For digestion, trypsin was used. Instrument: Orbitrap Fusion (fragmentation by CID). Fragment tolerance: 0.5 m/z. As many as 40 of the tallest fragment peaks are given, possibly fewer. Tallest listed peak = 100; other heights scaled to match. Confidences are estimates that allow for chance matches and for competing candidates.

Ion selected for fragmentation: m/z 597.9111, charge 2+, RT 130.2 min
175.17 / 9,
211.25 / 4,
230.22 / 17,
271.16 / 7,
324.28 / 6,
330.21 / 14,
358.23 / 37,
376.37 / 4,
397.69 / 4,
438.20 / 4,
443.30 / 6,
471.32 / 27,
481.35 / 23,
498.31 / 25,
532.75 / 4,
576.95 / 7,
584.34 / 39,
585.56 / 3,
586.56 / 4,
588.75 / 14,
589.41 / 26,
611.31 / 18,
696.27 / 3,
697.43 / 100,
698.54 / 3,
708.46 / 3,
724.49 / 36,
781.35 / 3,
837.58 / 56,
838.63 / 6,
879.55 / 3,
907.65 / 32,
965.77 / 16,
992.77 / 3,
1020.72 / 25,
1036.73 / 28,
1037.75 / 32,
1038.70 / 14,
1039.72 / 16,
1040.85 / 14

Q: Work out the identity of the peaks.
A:
m/z 175.17: y1
m/z 498.31: y4
m/z 611.31: y5
m/z 724.49: y6
m/z 837.58: y7
m/z 358.23: b1
m/z 471.32: b2
m/z 584.34: b3
m/z 697.43: b4
m/z 907.65: b6
m/z 1020.72: b7
m/z 271.16: y2-NH3
m/z 481.35: y4-NH3
m/z 330.21: a1
m/z 443.30: a2
m/z 879.55: a6
m/z 992.77: a7
m/z 588.75: p-H2O²⁺
m/z 698.54: b4+i
m/z 838.63: y7+i

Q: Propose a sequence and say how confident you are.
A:
* [TMT6plex]-QLLLPLLR 0.99

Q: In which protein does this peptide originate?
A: Nuclear pore complex protein (PAPYR_5333, A0ABQ8UJ38), residues 1305 to 1312.